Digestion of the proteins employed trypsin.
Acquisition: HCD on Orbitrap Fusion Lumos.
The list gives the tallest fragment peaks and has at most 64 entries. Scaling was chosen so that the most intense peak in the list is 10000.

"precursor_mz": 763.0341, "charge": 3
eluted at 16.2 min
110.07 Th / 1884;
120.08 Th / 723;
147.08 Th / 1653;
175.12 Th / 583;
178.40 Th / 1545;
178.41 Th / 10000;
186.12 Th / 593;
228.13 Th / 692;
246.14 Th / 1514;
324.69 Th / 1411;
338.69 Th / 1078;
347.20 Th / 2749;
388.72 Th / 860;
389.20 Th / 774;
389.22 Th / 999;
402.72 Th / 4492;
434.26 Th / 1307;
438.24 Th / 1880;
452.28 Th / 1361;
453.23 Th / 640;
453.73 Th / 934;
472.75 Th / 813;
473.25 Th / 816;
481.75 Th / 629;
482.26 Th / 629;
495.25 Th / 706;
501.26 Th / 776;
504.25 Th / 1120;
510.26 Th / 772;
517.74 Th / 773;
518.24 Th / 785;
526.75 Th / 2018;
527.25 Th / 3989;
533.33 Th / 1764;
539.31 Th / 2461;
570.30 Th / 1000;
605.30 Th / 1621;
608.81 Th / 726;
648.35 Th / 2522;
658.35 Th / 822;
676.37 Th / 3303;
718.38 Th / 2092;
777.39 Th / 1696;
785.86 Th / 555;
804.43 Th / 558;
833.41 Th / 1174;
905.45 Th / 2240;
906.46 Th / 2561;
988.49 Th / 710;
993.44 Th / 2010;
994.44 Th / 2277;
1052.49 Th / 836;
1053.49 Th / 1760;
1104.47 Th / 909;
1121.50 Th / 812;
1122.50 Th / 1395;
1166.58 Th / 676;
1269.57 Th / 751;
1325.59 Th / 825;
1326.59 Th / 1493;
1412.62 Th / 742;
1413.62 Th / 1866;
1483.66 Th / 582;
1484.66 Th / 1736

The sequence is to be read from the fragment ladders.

The precursor is at m/z 763.0341, its charge is 3+, and its neutral mass is 2286.080 Da.

Starting from water plus a proton (19.018), the y series reads from the C-terminus:
y1 175.12: +156.10 = R
y? 504.25: +329.13 = a gap, not read here
y? 605.30: +101.05 = T
y? 718.38: +113.08 = L/I
y? 833.41: +115.03 = D
y? 993.44: +160.03 = C(+57.02)
y? 1121.50: +128.06 = Q
y? 1325.59: +204.09 = possibly F + G (order not shown)
y? 1412.62: +87.03 = S
y? 1483.66: +71.04 = A
Intact peptide (MH+) less the final y ion: 803.43 = a gap, not read here

b series, reading in from the N-terminus, initial value a proton (1.007):
b1 452.28: +451.27 = F with the terminal +304.21
b2 539.31: +87.03 = S
b3 676.37: +137.06 = H
b4 804.43: +128.06 = Q
b? 1166.58: +362.15 = a gap, not read here

Together the steps give [TMTpro]-FSHQAS(204.09 Da)QC[Carbamidomethyl]DLT(329.13 Da)R, with each open stretch written as its mass. Leu and Ile weigh the same, so both are written L.

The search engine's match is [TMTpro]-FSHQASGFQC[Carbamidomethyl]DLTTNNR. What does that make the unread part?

GF weighs 204.090, for the gap of 204.09.
TNN weighs 329.134, for the gap of 329.13.
Calculated mass 2286.077 Da; observed 2286.080 Da.

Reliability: near certain, 99%
Explained peaks: 110.07 (immonium H); 120.08 (immonium F); 175.12 (y1); 338.69 (b3²⁺); 402.72 (b4²⁺); 438.24 (b5²⁺); 452.28 (b1); 472.75 (b6-H2O²⁺); 473.25 (b6-H2O²⁺ 13C); 481.75 (b6²⁺); 482.26 (b6²⁺ 13C); 501.26 (b7-H2O²⁺); 504.25 (y4); 510.26 (b7²⁺); 539.31 (b2); 605.30 (y5); 676.37 (b3); 718.38 (y6); 804.43 (b4); 833.41 (y7); 993.44 (y8); 994.44 (y8 13C); 1104.47 (y9-NH3); 1121.50 (y9); 1166.58 (b8); 1325.59 (y11); 1412.62 (y12); 1483.66 (y13)